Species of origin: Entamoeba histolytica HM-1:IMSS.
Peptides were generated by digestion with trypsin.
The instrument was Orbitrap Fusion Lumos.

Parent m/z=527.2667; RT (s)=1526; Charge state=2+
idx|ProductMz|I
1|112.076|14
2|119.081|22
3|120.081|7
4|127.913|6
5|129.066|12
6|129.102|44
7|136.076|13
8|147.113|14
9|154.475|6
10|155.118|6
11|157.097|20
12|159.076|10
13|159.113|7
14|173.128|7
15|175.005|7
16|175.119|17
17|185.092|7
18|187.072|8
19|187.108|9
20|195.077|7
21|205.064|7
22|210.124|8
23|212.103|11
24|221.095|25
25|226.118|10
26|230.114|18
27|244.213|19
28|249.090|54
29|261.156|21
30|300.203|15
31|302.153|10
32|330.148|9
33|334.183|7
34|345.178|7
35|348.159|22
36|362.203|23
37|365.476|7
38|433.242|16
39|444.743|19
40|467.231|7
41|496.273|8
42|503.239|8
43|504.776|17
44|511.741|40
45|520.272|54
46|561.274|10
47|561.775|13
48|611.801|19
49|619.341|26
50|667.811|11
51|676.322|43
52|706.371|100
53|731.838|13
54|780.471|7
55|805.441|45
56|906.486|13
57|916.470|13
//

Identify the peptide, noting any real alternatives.
M[Oxidation]TVSVSATNK [very strong]

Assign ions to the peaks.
{"147.11": "y1+", "261.16": "y2+", "362.20": "y3+", "433.24": "y4+", "520.27": "y5+", "619.34": "y6+", "706.37": "y7+", "805.44": "y8+", "906.49": "y9+", "249.09": "b2+", "348.16": "b3+", "129.10": "y1-H2O+", "345.18": "y3-NH3+", "444.74": "y9-H2O++", "185.09": "b2-CH4SO+", "330.15": "b3-H2O+", "221.10": "a2+", "159.08": "SA internal", "159.11": "VS-CO internal", "187.11": "VS internal"}